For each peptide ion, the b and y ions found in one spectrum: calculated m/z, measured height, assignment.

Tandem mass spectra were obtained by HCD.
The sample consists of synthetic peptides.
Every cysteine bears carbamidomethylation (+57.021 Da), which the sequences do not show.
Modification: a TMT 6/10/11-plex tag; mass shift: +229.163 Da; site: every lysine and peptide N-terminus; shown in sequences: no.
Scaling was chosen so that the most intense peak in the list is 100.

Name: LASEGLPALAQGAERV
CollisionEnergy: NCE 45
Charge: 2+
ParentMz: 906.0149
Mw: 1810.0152
data:
  274.187: 30  # y2+
  343.254: 99  # b1+
  414.291: 54  # b2+
  501.323: 30  # b3+
  531.289: 8  # y5+
  630.366: 43  # b4+
  659.347: 5  # y6+
  687.387: 100  # b5+
  730.384: 8  # y7+
  800.472: 57  # b6+
  843.468: 5  # y8+
  914.505: 7  # y9+
  968.561: 17  # b8+
  1011.558: 17  # y10+
  1081.646: 4  # b9+
  1181.664: 7  # y12+

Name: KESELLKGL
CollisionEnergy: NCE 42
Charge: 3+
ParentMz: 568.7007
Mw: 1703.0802
data:
  132.102: 2  # y1+
  189.123: 2  # y2+
  294.218: 10  # b1++
  358.739: 28  # b2++
  402.255: 18  # b3++
  466.776: 100  # b4++
  523.318: 63  # b5++
  546.381: 44  # y3+
  559.337: 6  # y8++
  579.860: 37  # b6++
  587.428: 6  # b1+
  659.465: 25  # y4+
  716.471: 6  # b2+
  772.549: 15  # y5+
  803.503: 3  # b3+
  901.592: 5  # y6+
  932.545: 20  # b4+
  988.624: 9  # y7+
  1045.629: 14  # b5+
  1117.667: 8  # y8+
  1158.714: 10  # b6+

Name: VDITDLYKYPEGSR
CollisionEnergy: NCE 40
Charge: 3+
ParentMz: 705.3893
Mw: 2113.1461
data:
  175.119: 56  # y1+
  262.151: 4  # y2+
  319.172: 58  # y3+
  329.239: 31  # b1+
  444.266: 100  # b2+
  448.215: 4  # y4+
  533.298: 6  # y7++
  545.268: 42  # y5+
  557.350: 21  # b3+
  614.830: 6  # y8++
  658.397: 11  # b4+
  671.372: 39  # y9++
  703.918: 29  # b8++
  708.331: 27  # y6+
  728.885: 4  # y10++
  773.424: 91  # b5+
  779.409: 5  # y11++
  785.450: 8  # b9++
  835.951: 12  # y12++
  886.508: 23  # b6+
  893.465: 9  # y13++
  898.498: 4  # b11++
  927.008: 1  # b12++
  970.524: 8  # b13++
  1049.572: 15  # b7+
  1065.589: 11  # y7+
  1228.652: 7  # y8+
  1341.736: 5  # y9+
  1456.763: 4  # y10+
  1557.811: 5  # y11+
  1785.922: 3  # y13+

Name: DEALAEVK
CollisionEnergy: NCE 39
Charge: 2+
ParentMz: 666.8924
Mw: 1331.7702
data:
  345.197: 75  # b1+
  376.276: 96  # y1+
  474.240: 84  # b2+
  475.344: 70  # y2+
  545.277: 100  # b3+
  604.387: 46  # y3+
  658.361: 93  # b4+
  675.424: 71  # y4+
  729.398: 67  # b5+
  788.508: 31  # y5+
  858.441: 95  # b6+
  859.545: 17  # y6+
  957.509: 34  # b7+
  988.588: 25  # y7+

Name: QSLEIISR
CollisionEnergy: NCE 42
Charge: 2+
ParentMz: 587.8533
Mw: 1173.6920
data:
  175.119: 49  # y1+
  262.151: 11  # y2+
  358.229: 20  # b1+
  375.235: 7  # y3+
  445.261: 23  # b2+
  488.319: 22  # y4+
  558.345: 25  # b3+
  617.362: 6  # y5+
  687.387: 100  # b4+
  730.446: 6  # y6+
  800.472: 29  # b5+
  817.478: 16  # y7+
  913.556: 4  # b6+

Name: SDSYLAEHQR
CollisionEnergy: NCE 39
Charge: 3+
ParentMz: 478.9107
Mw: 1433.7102
data:
  175.119: 27  # y1+
  220.622: 15  # y3++
  285.143: 2  # y4++
  303.178: 18  # y2+
  317.202: 4  # b1+
  320.662: 7  # y5++
  432.229: 45  # b2+
  440.236: 37  # y3+
  502.251: 2  # y8++
  519.261: 100  # b3+
  569.279: 30  # y4+
  640.316: 68  # y5+
  682.325: 72  # b4+
  753.400: 18  # y6+
  795.409: 15  # b5+
  866.446: 6  # b6+
  995.488: 3  # b7+

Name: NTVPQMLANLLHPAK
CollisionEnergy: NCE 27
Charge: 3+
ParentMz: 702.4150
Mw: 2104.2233
data:
  272.686: 2  # y3++
  341.216: 32  # y4++
  376.276: 9  # y1+
  397.758: 4  # y5++
  447.313: 8  # y2+
  454.300: 4  # y6++
  511.321: 5  # y7++
  544.366: 100  # y3+
  681.424: 31  # y4+
  769.441: 5  # b5+
  781.458: 78  # y12++
  794.509: 10  # y5+
  865.485: 3  # b14++
  900.481: 4  # b6+
  1084.602: 3  # b8+
  1198.645: 2  # b9+
  1311.729: 2  # b10+
  1424.813: 11  # b11+

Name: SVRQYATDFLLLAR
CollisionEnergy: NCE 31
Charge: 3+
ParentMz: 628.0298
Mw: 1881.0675
data:
  175.119: 47  # y1+
  246.156: 7  # y2+
  286.690: 21  # b3++
  317.202: 4  # b1+
  350.719: 5  # b4++
  359.240: 9  # y3+
  416.271: 8  # b2+
  432.250: 4  # b5++
  467.769: 4  # b6++
  472.324: 16  # y4+
  518.293: 4  # b7++
  572.372: 6  # b3+
  575.806: 100  # b8++
  585.408: 13  # y5+

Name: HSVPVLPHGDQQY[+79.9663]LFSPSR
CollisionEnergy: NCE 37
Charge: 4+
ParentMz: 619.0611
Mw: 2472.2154
data:
  175.119: 30  # y1+
  180.106: 6  # y3++
  184.118: 10  # b1++
  227.634: 17  # b2++
  262.151: 5  # y2+
  277.168: 10  # b3++
  325.695: 5  # b4++
  359.204: 51  # y3+
  367.229: 41  # b1+
  375.229: 6  # b5++
  446.236: 75  # y4+
  454.261: 89  # b2+
  548.827: 4  # b8++
  553.330: 78  # b3+
  577.338: 3  # b9++
  593.304: 100  # y5+
  634.851: 11  # b10++
  698.880: 25  # b11++
  706.388: 48  # y6+
  749.451: 24  # b5+
  757.825: 19  # y12++
  762.910: 38  # b12++
  806.351: 23  # y13++
  862.535: 29  # b6+
  862.893: 7  # y14++
  884.424: 18  # b13++
  949.418: 15  # y7+
  960.954: 4  # y16++
  1377.583: 10  # y11+
  1611.695: 4  # y13+

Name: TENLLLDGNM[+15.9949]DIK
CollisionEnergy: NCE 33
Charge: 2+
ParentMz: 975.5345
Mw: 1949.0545
data:
  331.218: 15  # b1+
  376.276: 55  # y1+
  460.260: 29  # b2+
  489.360: 100  # y2+
  574.303: 32  # b3+
  604.387: 10  # y3+
  687.387: 54  # b4+
  751.422: 2  # y4+
  800.472: 54  # b5+
  865.465: 3  # y5+
  913.556: 31  # b6+
  922.487: 25  # y6+
  1028.583: 71  # b7+
  1037.513: 9  # y7+
  1085.604: 5  # b8+
  1150.598: 9  # y8+
  1263.682: 4  # y9+
  1461.709: 8  # b11+
  1490.809: 2  # y11+

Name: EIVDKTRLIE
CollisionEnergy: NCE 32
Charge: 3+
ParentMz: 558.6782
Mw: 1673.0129
data:
  148.060: 8  # y1+
  261.145: 5  # y2+
  359.213: 16  # b1+
  472.297: 24  # b2+
  494.821: 100  # y6++
  522.329: 24  # b5++
  552.335: 24  # y7++
  571.365: 9  # b3+
  572.853: 14  # b6++
  601.869: 10  # y8++
  631.377: 3  # y5+
  658.411: 27  # y9++
  686.392: 58  # b4+